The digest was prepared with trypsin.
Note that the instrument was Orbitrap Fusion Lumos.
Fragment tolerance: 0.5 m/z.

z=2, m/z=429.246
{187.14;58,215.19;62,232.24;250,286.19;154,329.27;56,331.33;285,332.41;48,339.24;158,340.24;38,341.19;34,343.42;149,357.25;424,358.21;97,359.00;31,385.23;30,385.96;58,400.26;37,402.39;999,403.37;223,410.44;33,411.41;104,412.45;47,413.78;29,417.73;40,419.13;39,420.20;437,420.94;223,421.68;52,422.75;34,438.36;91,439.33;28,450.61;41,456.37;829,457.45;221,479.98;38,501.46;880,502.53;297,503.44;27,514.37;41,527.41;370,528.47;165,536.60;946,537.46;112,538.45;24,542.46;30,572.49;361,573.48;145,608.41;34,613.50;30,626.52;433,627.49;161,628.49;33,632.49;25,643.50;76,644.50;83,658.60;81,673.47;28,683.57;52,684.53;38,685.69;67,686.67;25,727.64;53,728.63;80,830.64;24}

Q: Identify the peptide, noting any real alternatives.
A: GDLAVAVGR (almost certain, 99%)

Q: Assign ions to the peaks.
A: y(2) = 232.24, y(3) = 331.33, y(4) = 402.39, y(5) = 501.46, y(6) = 572.49, y(7)++ = 343.42, b(3) = 286.19, b(4) = 357.25, b(5) = 456.37, b(6) = 527.41, b(7) = 626.52, b(8) = 683.57, y(2)-NH3 = 215.19, b(4)-H2O = 339.24, b(5)-H2O = 438.36, b(7)-H2O = 608.41, a(4) = 329.27, precursor-H2O++ = 420.20, b(4) M+1 = 358.21, y(4) M+1 = 403.37, b(5)-H2O M+1 = 439.33, b(5) M+1 = 457.45, y(5) M+1 = 502.53, b(6) M+1 = 528.47, y(6) M+1 = 573.48, b(7) M+1 = 627.49